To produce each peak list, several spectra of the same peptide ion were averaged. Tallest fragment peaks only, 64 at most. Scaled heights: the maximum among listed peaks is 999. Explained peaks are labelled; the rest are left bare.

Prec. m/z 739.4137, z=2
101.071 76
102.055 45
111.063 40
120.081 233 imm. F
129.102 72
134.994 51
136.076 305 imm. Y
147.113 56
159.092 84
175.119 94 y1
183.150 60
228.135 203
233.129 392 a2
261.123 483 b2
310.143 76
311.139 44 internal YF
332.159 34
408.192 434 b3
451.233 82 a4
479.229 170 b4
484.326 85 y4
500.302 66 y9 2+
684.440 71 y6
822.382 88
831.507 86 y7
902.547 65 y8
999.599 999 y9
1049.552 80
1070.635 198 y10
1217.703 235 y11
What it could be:
1. PYFAPAFSIPVIR, very high, 99%
PTMs: none | Chemical formula: C74H108N16O16 | Bond coverage: 8 of 12 | Protein: Formate dehydrogenase, cytochrome b556(fdo) subunit (fdoI, P0AEL0) | Taxon: Escherichia coli | Residues the ladder does not order: P1-Y2, S8-I9, P10-I12

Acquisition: Source organism: Escherichia coli. These are HCD spectra.